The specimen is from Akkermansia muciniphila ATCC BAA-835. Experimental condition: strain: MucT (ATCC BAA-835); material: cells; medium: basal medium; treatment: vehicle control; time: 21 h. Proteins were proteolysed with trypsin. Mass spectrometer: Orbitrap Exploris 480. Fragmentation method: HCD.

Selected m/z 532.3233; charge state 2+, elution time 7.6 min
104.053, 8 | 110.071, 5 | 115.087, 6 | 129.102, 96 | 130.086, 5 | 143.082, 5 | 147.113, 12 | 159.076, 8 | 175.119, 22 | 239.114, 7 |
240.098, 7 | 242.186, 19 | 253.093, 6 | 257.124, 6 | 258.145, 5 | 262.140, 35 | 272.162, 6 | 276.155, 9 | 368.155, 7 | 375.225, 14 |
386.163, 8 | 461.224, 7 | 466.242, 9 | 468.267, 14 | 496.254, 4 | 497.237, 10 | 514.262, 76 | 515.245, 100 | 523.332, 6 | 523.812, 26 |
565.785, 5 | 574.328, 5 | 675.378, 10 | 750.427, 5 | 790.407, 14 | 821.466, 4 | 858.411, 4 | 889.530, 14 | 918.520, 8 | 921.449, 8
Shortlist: {"KPAPRPLER": "90%"}
Modifications: none; Precursor error: +2.1 ppm; Share of listed intensity explained: 17%; Bonds covered: 2 of 8; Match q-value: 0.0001; Taxon: Akkermansia muciniphila; Measured neutral mass: 1062.632 Da
Explained peaks:
y1 175.12
y6-H2O++ 375.23
y8++ 468.27
precursor-NH3++ 523.81
y6-NH3 750.43
y7-NH3 821.47
b8 889.53
y8-NH3 918.52